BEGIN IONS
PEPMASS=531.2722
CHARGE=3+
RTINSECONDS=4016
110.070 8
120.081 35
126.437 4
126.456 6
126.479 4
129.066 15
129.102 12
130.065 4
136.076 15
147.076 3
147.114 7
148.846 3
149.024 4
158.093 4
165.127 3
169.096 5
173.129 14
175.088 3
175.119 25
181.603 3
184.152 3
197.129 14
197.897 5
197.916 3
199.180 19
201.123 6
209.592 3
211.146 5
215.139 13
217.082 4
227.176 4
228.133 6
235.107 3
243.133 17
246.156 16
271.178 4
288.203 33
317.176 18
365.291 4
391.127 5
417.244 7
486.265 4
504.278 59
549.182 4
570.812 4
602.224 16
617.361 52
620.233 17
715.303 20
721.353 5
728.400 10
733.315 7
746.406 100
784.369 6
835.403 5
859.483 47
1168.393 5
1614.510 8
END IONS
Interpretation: AGM[+15.9949]DQTLIELSELR
Probability: 99%
Modifications: oxidation on M3 | Formula: C66H114N18O25S | Precursor error: +1.5 ppm | Explained intensity: 70% | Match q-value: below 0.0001 | Species: Sordaria macrospora | Stretches of unproven order: A1-G2, M3-D4, Q5-T6
Annotation: b2 = 129.066 | y1-NH3 = 158.093 | internal LS-CO = 173.129 | y1 = 175.119 | internal TL-H2O = 197.129 | internal LI-CO = 199.180 | internal LS = 201.123 | internal TL = 215.139 | internal SE = 217.082 | internal LI = 227.176 | internal IE = 243.133 | y2-NH3 = 271.178 | y2 = 288.203 | b4 = 391.127 | y3 = 417.244 | y4-H2O = 486.265 | y4 = 504.278 | b6-H2O = 602.224 | y5 = 617.361 | b6 = 620.233 | b7-H2O = 715.303 | y6-H2O = 728.400 | b7 = 733.315 | y6 = 746.406 | y7 = 859.483

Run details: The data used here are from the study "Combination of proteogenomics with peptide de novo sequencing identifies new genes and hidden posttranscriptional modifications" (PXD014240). The sample under study is from Sordaria macrospora. Experimental condition: strain: R19027 (wild type); genotype: wild type; genome: PRJNA391581; material: mycelium; time: 7 days; medium: BMM liquid medium; method: trypsin digestion, pH 8. The sample was digested using trypsin.